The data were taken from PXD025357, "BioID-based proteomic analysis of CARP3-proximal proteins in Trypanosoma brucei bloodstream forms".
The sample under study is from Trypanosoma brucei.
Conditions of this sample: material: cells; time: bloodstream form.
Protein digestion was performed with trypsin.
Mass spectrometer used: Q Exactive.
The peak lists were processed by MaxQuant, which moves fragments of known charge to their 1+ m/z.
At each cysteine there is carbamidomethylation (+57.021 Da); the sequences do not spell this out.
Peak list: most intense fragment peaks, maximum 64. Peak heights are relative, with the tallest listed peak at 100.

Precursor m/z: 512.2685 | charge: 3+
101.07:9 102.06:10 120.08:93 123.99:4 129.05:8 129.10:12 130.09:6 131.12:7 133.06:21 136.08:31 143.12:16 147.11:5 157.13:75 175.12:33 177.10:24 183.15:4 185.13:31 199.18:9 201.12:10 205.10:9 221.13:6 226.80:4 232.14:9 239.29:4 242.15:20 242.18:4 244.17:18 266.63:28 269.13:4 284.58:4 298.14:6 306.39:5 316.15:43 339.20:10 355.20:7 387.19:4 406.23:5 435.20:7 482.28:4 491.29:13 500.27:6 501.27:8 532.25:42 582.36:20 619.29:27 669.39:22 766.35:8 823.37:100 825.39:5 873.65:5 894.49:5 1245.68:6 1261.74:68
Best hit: AIISDLVGFSPMER
Confidence in the match: 99%
Precursor neutral mass: 1533.784 Da
What each peak is:
101.07 9 unknown
102.06 10 E immonium
120.08 93 F immonium
123.99 4 unknown
129.05 8 unknown
129.10 12 unknown
130.09 6 unknown
131.12 7 unknown
133.06 21 unknown
136.08 31 unknown
143.12 16 unknown
147.11 5 unknown
157.13 75 a2
175.12 33 y1
177.10 24 int GF-CO
183.15 4 unknown
185.13 31 b2
199.18 9 unknown
201.12 10 int IS
205.10 9 int GF
221.13 6 unknown
226.80 4 unknown
232.14 9 unknown
239.29 4 unknown
242.15 20 unknown
242.18 4 unknown
244.17 18 unknown
266.63 28 y4++
269.13 4 unknown
284.58 4 unknown
298.14 6 int ISD-H2O
306.39 5 unknown
316.15 43 int ISD
339.20 10 unknown
355.20 7 unknown
387.19 4 unknown
406.23 5 unknown
435.20 7 y3
482.28 4 unknown
491.29 13 unknown
500.27 6 b5
501.27 8 unknown
532.25 42 y4
582.36 20 unknown
619.29 27 y5
669.39 22 unknown
766.35 8 y6
823.37 100 y7
825.39 5 unknown
873.65 5 unknown
894.49 5 unknown
1245.68 6 unknown
1261.74 68 unknown